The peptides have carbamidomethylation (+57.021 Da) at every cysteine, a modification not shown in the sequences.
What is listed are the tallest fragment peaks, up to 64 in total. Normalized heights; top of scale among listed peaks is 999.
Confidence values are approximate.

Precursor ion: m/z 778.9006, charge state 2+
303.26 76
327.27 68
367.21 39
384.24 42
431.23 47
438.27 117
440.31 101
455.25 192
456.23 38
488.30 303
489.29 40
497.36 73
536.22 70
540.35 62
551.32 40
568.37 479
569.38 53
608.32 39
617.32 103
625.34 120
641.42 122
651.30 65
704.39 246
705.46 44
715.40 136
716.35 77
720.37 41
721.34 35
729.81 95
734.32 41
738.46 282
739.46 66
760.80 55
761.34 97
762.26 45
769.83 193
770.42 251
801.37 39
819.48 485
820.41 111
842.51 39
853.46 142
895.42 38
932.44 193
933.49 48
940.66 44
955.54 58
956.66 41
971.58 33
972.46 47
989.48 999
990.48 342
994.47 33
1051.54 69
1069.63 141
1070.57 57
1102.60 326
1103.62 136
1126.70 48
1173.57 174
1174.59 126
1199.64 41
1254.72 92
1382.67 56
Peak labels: {"303.26": "y2 +QR", "431.23": "y3 +Q", "488.30": "y4 +G", "617.32": "y5 +E", "704.39": "y6 +S", "819.48": "y7 +D", "932.44": "y8 +L", "989.48": "y9 +G", "1102.60": "y10 +I", "1173.57": "y11 +A", "651.30": "y12²⁺ +Q", "384.24": "b4", "455.25": "b5 +A", "568.37": "b6 +I", "625.34": "b7 +G", "738.46": "b8 +L", "853.46": "b9 +D", "940.66": "b10 +S", "1069.63": "b11 +E", "1126.70": "b12 +G", "1254.72": "b13 +Q", "1382.67": "b14 +Q", "801.37": "y7-H2O", "971.58": "y9-H2O", "972.46": "y9-NH3", "367.21": "b4-NH3", "438.27": "b5-NH3", "551.32": "b6-NH3", "608.32": "b7-NH3", "720.37": "b8-H2O", "1051.54": "b11-H2O", "540.35": "a6", "769.83": "parent-H2O²⁺", "456.23": "b5 13C", "489.29": "y4 13C", "569.38": "b6 13C", "705.46": "y6 13C", "739.46": "b8 13C", "820.41": "y7 13C", "933.49": "y8 13C", "990.48": "y9 13C", "1070.57": "b11 13C", "1103.62": "y10 13C", "1174.59": "y11 13C"}
Peptide candidates:
- AALQAIGLDSEGQQR - near certain
Mods: none; Chemical formula: C64H109N21O24; Calculated mass: 1555.7954 Da; Bond coverage: 12 of 14; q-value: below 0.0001

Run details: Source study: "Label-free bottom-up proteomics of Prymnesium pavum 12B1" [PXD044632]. The sample analysed here came from Prymnesium parvum. Sample conditions: strain: 12B1; material: lyophilized cell pellet; extract: tryptic peptides (urea/SDS lysate). Protease used: trypsin. Spectra were acquired by CID fragmentation; the instrument was Orbitrap Fusion. Low-resolution MS/MS; allow 0.5 m/z on fragment masses.